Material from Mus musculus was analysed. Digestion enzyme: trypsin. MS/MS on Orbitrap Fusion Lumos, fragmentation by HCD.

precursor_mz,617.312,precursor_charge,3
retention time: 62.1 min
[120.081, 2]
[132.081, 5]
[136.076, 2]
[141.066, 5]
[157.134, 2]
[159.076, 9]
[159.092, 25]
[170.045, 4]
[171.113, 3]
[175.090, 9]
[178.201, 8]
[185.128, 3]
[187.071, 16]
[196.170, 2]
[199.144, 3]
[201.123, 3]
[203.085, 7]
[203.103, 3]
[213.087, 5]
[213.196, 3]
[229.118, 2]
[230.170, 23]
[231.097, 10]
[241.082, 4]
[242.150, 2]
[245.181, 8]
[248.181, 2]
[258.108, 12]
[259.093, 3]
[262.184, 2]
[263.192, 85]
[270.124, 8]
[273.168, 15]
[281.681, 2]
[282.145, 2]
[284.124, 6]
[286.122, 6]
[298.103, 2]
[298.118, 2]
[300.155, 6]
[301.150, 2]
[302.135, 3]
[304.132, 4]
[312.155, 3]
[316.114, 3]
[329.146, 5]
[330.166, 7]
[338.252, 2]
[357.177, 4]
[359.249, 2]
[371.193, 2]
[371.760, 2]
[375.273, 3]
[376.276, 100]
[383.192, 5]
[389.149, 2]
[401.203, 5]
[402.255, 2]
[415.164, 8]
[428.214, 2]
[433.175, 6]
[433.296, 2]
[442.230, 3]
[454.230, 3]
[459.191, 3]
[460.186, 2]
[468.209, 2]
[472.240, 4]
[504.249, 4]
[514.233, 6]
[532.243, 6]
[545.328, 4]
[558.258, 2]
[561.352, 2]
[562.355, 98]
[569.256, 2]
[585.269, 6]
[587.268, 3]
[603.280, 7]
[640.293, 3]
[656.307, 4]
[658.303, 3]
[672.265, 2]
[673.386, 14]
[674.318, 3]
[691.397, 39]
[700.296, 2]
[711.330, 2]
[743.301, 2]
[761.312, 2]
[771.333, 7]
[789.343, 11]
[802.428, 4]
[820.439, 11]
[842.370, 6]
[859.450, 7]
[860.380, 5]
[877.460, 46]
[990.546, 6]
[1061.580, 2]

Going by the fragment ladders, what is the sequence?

The precursor's neutral mass is 1848.914 Da, given m/z 617.312 and charge 3+.

Stepping through the y ions from the C-terminus, beginning from water plus a proton (19.018):
y1 376.276: +357.258 = K(+229.16)
y2 562.355: +186.079 = W
y3 691.397: +129.042 = E
y4 820.439: +129.042 = E
y5 877.460: +57.021 = G
y6 990.546: +113.086 = L/I
y7 1061.580: +71.034 = A
End of the y ladder to MH+: 788.34 = an unread stretch

b series read N-terminus first; origin at a proton (1.007):
b2 203.085: +202.078 = tentatively A + M, or D + S, or T + T, order unknown
b3 304.132: +101.047 = T
b4 433.175: +129.043 = E
b5 532.243: +99.068 = V
b6 603.280: +71.037 = A
b7 674.318: +71.038 = A
b8 789.343: +115.025 = D
b9 860.380: +71.037 = A

Sequence with mass gaps: <202.078>TEVAADALGEEWK[TMT6plex]. L = Leu or Ile.

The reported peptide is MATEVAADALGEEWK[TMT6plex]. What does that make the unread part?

202.078: MA, 202.078 by calculation
Total: 1848.913 Da calculated, 1848.914 Da from the precursor.

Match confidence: 99%
Peaks accounted for: 157.134 internal-AL-CO; 159.076 internal-AD-CO; 159.092 imm W; 171.113 internal-VA; 175.090 a2; 185.128 internal-AL; 187.071 internal-AD; 201.123 internal-EV-CO; 203.085 b2; 203.103 internal-TE-CO; 213.087 internal-TE-H2O; 229.118 internal-EV; 230.170 whole tag; 231.097 internal-TE; 241.082 internal-EE-H2O; 242.150 internal-VAA; 258.108 internal-AAD; 259.093 internal-EE; 273.168 y2-NH3++; 281.681 y2++; 282.145 internal-EVA-H2O; 284.124 internal-ATE-H2O; 286.122 b3-H2O; 298.103 internal-GEE-H2O; 300.155 internal-EVA; 302.135 internal-ATE; 304.132 b3; 312.155 internal-TEV-H2O; 316.114 internal-GEE; 329.146 internal-AADA; 330.166 internal-TEV; 357.177 internal-VAAD; 359.249 y1-NH3; 371.193 internal-EVAA; 376.276 y1; 401.203 internal-ATEV; 415.164 b4-H2O; 433.175 b4; 504.249 a5; 514.233 b5-H2O; 532.243 b5; 545.328 y2-NH3; 562.355 y2; 585.269 b6-H2O; 603.280 b6; 656.307 b7-H2O; 673.386 y3-H2O; 674.318 b7; 691.397 y3; 771.333 b8-H2O; 789.343 b8; 802.428 y4-H2O; 820.439 y4; 842.370 b9-H2O; 859.450 y5-H2O; 860.380 b9; 877.460 y5; 990.546 y6; 1061.580 y7